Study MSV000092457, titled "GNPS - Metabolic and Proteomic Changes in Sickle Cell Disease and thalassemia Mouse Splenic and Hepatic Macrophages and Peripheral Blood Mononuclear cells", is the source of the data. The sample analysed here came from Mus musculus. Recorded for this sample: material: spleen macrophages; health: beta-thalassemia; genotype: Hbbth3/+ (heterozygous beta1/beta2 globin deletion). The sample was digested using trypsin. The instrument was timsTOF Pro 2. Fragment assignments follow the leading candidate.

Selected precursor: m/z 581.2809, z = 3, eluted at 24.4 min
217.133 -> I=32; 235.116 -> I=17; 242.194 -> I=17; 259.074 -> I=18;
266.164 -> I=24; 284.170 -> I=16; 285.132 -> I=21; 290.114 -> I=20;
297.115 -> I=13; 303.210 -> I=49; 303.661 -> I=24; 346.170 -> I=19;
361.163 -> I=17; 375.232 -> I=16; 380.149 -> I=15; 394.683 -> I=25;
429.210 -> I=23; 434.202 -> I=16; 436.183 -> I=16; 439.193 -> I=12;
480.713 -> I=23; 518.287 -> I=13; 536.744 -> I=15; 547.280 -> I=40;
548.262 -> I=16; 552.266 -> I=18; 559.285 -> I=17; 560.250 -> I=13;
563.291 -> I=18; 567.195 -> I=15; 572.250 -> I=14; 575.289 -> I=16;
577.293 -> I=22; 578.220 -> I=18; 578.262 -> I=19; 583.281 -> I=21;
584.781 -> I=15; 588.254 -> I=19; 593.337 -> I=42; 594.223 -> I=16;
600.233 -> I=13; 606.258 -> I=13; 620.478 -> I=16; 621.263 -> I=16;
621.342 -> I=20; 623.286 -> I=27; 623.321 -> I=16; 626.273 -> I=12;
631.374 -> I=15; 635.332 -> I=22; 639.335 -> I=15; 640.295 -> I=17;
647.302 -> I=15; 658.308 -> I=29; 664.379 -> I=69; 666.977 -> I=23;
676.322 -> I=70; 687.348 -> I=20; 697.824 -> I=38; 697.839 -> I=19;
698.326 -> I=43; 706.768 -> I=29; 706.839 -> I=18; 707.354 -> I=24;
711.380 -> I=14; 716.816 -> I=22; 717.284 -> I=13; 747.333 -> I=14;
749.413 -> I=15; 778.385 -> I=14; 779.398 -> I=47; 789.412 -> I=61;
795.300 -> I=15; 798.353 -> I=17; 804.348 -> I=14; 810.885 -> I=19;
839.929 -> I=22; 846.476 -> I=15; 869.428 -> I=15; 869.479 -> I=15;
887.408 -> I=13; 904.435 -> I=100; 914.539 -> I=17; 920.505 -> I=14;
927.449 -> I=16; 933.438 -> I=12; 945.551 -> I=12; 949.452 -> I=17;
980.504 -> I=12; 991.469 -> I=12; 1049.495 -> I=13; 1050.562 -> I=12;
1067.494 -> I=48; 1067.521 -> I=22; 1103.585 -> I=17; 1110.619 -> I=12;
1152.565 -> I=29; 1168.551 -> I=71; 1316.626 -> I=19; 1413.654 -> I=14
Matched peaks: y_2 +KR = 303.210 | y_4 +ED = 547.280 | y_5 +E = 676.322 | y_6 +L = 789.412 | y_7 +D = 904.435 | y_8 +Y = 1067.494 | y_9 +T = 1168.551 | y_9 2+ = 584.781 | y_10 2+ +F = 658.308 | y_11 2+ +P = 706.839 | y_7-NH3 = 887.408 | y_8-H2O = 1049.495 | y_11-H2O 2+ = 697.839 | y_11-NH3 2+ = 698.326
Proposed sequence: VTEPFTYDLEEDKR
Confidence: confident
Modified residues: none
Molecular formula: C77H116N18O28
Monoisotopic mass: 1740.8206 Da
Mass error: +0.1 ppm
Explained intensity: 27%
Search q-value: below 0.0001
Protein: AI607873 protein (Ifi207, B2RWU7)
Organism: Mus musculus